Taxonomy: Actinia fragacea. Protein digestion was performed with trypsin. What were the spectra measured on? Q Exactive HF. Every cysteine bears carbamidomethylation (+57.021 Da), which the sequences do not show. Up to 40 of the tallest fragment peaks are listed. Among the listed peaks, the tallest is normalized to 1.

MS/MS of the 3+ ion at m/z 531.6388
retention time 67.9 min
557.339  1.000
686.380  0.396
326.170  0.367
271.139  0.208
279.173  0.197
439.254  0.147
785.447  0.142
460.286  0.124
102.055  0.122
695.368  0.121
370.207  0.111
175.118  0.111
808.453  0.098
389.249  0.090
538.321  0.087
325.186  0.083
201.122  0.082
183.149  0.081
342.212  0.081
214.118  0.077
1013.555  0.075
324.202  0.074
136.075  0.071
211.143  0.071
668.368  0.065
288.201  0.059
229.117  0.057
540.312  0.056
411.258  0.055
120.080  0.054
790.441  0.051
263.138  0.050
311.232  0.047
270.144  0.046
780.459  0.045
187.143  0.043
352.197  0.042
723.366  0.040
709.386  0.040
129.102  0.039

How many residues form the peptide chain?
Number of residues: 15.

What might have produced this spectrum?
1) VNGVPLDLVEPATLR	0.99

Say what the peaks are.
557.34 (y5), 686.38 (y6), 326.17 (PLD internal), 271.14 (b3), 279.17 (y5++), 439.25 (PLDL internal), 785.45 (y7), 460.29 (y4), 102.06 (imm E), 695.37 (b7), 370.21 (b4), 175.12 (y1), 808.45 (b8), 389.25 (y3), 538.32 (PLDLV internal), 201.12 (LD-CO internal), 183.15 (PL-CO internal), 342.21 (a4), 214.12 (b2), 1013.56 (y9), 211.14 (PL internal), 668.37 (y6-H2O), 288.20 (y2), 229.12 (LD internal), 540.31 (y5-NH3), 790.44 (b8-H2O), 270.14 (PAT internal), 780.46 (a8), 352.20 (b4-H2O)

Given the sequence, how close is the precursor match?
m/z calculated: 531.6384. Resulting error: +0.8 ppm.

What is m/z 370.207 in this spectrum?
That's b4 at m/z 370.207, in other words the first 4 residues (VNGV), charge 1+.